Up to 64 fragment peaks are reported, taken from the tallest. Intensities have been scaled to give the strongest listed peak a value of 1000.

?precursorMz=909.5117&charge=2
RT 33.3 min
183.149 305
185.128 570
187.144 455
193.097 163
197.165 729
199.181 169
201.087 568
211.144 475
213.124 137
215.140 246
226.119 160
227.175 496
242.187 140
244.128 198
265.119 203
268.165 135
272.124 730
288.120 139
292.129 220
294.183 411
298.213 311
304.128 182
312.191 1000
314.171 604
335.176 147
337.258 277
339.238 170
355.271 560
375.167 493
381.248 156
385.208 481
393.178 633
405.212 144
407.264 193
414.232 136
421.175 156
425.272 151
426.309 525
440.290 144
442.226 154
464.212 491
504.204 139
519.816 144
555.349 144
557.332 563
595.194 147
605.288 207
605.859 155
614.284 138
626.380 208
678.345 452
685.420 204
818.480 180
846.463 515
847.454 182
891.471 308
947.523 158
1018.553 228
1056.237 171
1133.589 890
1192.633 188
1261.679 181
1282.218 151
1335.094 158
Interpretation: KLLAEAGYTADKPLTIN
Conf.: 90%
Modified residues: none
Elemental formula: C82H136N20O26
Explained intensity: 51%
Bonds covered: 10 of 16
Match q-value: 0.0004
Termini: one end was not made by the enzyme
What each peak is: 312.191 -> int PLT; 1133.589 -> b11; 272.124 -> int AEA; 393.178 -> int AGYT; 314.171 -> int LAE; 557.332 -> y5; 355.271 -> b3; 426.309 -> b4; 846.463 -> b8; 385.208 -> int LAEA; 294.183 -> int PLT-18; 298.213 -> int LLA; 337.258 -> b3-18; 1018.553 -> b10; 292.129 -> int AGY; 626.380 -> b6; 685.420 -> y6; 1192.633 -> y11; 1261.679 -> b12; 818.480 -> a8; 339.238 -> int KPL; 947.523 -> b9; 421.175 -> int EAGY; 555.349 -> b5; 440.290 -> int KPLT; 242.187 -> b2; 288.120 -> int TAD

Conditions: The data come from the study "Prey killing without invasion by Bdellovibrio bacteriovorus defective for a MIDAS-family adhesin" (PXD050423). Recorded for this sample: organism: Escherichia coli prey with Bdellovibrio bacteriovorus predator; strain: B. bacteriovorus HD100 Δbd0875 on E. coli S17-1; material: empty bdelloplasts enriched by Percoll gradient; genotype: predator deletion of bd0875 (MIDAS adhesin). Protease used: trypsin. Note that the data were acquired on Q Exactive with HCD fragmentation.